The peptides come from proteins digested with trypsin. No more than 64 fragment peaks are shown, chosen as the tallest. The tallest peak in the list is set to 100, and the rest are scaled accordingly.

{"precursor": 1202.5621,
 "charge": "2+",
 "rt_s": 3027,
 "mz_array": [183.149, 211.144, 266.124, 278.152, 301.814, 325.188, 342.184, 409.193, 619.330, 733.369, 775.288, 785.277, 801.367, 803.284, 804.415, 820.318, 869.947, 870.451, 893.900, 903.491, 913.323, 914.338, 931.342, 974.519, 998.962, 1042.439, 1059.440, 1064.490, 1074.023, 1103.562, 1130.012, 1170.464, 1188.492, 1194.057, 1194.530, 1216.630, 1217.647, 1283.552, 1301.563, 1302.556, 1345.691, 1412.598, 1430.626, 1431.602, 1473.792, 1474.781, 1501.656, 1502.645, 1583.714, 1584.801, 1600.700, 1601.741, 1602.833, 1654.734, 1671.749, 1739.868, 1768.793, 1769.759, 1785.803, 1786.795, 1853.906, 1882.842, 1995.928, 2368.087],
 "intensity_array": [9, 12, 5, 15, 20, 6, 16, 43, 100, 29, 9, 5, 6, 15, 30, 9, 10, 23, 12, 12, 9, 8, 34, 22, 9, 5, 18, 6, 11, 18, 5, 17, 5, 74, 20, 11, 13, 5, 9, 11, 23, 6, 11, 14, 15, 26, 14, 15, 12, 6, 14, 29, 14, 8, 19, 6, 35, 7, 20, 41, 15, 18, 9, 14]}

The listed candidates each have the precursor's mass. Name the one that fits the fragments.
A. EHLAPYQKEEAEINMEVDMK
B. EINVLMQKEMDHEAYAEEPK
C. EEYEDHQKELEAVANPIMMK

Option C. Matching the b and y ions to the spectrum gives 1 for A, 1 for B and 25 for C.

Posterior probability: 99%
Matched peaks:
183.149 → int. PI-CO
211.144 → int. PI
266.124 → int. HQ
278.152 → y2
325.188 → int. NPI
342.184 → int. PIM
409.193 → y3
619.330 → y5
733.369 → y6
775.288 → a6
785.277 → b6-H2O
803.284 → b6
804.415 → y7
869.947 → y15++
903.491 → y8
913.323 → b7-H2O
931.342 → b7
974.519 → y9
1059.440 → b8
1103.562 → y10
1170.464 → b9-H2O
1188.492 → b9
1194.057 → prec-NH3++
1216.630 → y11
1283.552 → b10-H2O
1301.563 → b10
1302.556 → b10 13C
1345.691 → y12
1412.598 → b11-H2O
1430.626 → b11
1473.792 → y13
1501.656 → b12
1583.714 → b13-NH3
1584.801 → y14-NH3
1600.700 → b13
1654.734 → b14-NH3
1671.749 → b14
1768.793 → b15-NH3
1785.803 → b15
1786.795 → b15 13C
1853.906 → y16
1882.842 → b16
1995.928 → b17